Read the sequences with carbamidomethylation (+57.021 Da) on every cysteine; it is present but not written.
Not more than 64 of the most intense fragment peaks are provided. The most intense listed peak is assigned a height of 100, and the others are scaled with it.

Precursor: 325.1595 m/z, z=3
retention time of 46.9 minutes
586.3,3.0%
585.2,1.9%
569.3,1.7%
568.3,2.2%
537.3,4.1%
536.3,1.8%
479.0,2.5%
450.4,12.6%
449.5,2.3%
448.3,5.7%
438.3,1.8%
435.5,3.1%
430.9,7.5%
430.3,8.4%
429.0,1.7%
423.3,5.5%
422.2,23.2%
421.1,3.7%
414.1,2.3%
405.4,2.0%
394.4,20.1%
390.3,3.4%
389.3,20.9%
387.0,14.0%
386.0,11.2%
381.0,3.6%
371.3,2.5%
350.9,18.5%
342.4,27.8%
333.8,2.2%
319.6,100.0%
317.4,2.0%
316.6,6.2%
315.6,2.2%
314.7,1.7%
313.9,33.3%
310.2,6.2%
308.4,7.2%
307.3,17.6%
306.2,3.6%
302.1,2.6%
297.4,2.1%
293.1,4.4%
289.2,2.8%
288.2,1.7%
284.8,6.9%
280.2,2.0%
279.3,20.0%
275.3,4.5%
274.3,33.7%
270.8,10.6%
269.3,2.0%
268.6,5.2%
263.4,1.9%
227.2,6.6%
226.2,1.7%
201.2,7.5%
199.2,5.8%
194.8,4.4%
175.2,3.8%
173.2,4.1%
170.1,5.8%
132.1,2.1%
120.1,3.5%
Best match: WHNFDVR
Reliability: near certain, 98%
Also possible: none in contention
Chemical formula: C45H60N14O11
Precursor mass error: +0.1 ppm
Explained intensity: 37%
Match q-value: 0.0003
Peak annotations: 175.2 = y1, 274.3 = y2, 389.3 = y3, 394.4 = y6++, 350.9 = b5++, 319.6 = precursor-H2O+++, 120.1 = immonium F, 390.3 = y3 iso1

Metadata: The sample analysed here came from Magallana gigas. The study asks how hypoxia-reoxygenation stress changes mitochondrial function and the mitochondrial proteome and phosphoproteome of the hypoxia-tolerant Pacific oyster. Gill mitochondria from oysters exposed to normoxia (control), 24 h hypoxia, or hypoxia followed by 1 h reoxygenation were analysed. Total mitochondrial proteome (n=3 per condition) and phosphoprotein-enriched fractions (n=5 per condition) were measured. Conditions of this sample: material: gill mitochondria; extract: phosphoprotein-enriched mitochondrial proteins. Enzymatic digestion was performed using trypsin. Which fragmentation method? CID. MS2 resolution: low (0.5 m/z tolerance).